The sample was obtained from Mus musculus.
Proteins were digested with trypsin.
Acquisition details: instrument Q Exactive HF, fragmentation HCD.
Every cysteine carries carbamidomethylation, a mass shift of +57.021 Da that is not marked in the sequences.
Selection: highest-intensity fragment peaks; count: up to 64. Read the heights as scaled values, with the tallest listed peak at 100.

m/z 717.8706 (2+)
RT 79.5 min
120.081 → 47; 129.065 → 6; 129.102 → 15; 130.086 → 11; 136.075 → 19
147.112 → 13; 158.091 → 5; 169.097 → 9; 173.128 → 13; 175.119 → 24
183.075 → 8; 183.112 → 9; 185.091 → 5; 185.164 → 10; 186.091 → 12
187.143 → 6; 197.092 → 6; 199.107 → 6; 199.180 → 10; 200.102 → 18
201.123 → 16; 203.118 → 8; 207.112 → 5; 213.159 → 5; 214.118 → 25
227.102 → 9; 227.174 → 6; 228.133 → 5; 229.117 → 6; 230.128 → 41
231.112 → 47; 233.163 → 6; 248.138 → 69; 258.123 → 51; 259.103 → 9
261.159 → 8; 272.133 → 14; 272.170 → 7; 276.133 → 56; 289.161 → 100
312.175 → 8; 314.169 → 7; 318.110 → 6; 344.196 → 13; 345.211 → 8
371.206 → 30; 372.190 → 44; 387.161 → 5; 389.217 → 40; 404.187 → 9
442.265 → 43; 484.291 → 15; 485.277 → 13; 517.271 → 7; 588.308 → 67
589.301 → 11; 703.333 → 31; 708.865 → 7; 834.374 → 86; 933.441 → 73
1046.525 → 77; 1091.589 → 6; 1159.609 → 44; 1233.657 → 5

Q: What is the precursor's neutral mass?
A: The calculation (m/z − 1.00728) × 2 returns 1433.727 Da.

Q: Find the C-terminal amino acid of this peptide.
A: R (arginine).

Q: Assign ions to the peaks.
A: 175.119 -> y1 +R; 289.161 -> y2 +N; 404.187 -> y3 +D; 517.271 -> y4 +L; 588.308 -> y5 +A; 703.333 -> y6 +N[Deamidated]; 834.374 -> y7 +M; 933.441 -> y8 +V; 1046.525 -> y9 +L; 1159.609 -> y10 +I; 276.133 -> b2 +QF; 389.217 -> b3 +I; 158.091 -> y1-NH3; 272.133 -> y2-NH3; 387.161 -> y3-NH3; 258.123 -> b2-H2O; 371.206 -> b3-H2O; 372.190 -> b3-NH3; 484.291 -> b4-H2O; 485.277 -> b4-NH3; 248.138 -> a2; 708.865 -> prec-H2O^2; 185.164 -> int(LV-CO); 199.180 -> int(IL-CO); 201.123 -> int(LD-CO); 213.159 -> int(LV); 227.174 -> int(IL); 229.117 -> int(LD); 233.163 -> int(FI-CO); 261.159 -> int(FI); 318.110 -> int(MN[Deamidated]A); 120.081 -> Imm-F

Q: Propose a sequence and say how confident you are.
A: QFILVMN[Deamidated]ALDNR
Match probability: 0.99

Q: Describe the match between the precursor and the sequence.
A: -4.9 ppm, based on a calculated m/z of 717.8741.

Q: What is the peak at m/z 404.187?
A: m/z 404.187: y3, the last 3 residues (DNR), charge 1+.

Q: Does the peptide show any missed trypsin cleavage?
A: No missed sites.

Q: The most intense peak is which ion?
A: For m/z 289.161, the assignment is y2: the last 2 residues (NR), charge 1+.